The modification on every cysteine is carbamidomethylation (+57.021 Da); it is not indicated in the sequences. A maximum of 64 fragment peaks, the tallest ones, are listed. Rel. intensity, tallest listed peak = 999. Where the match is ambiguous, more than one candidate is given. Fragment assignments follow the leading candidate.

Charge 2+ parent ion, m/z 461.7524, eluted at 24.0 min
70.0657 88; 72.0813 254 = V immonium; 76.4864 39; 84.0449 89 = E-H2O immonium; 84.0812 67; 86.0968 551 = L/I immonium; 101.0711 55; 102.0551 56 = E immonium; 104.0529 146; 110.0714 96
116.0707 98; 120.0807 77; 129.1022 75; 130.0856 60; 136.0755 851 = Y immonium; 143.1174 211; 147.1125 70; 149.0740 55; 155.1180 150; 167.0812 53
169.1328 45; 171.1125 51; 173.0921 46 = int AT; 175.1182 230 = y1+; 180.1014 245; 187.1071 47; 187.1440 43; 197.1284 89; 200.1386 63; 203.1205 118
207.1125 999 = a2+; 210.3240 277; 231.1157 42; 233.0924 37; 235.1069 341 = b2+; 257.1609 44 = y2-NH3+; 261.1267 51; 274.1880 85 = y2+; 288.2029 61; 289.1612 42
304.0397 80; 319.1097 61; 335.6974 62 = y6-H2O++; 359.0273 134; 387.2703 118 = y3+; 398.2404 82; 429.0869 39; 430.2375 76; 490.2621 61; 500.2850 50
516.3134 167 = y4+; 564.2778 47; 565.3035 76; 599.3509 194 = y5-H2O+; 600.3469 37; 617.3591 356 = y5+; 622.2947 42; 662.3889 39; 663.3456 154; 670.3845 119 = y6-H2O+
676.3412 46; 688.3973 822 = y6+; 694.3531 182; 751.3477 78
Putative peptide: AYATEIVR
Match probability: 99%
Molecular formula: C41H67N11O13; Calculated monoisotopic mass: 921.4920 Da; Matched intensity: 58%; Backbone bonds with an ion: 6 of 7; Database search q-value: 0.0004; Source protein: orotate phosphoribosyltransferase (TGME49_259660, A0A125YGM5); Position in protein: 84-91; Taxon: Toxoplasma gondii; Observed mass: 921.490 Da

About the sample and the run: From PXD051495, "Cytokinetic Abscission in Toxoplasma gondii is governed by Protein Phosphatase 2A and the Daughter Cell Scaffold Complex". The sample comes from Toxoplasma gondii. Parasite lysates immunoprecipitated with anti-Ty or anti-myc on protein A beads; iST kit (IP) or urea/trypsin in-solution digestion (input); nanoLC C18 90 min gradient, Q Exactive HF, data-dependent HCD. Proteolysis: trypsin. Instrument | Q Exactive HF.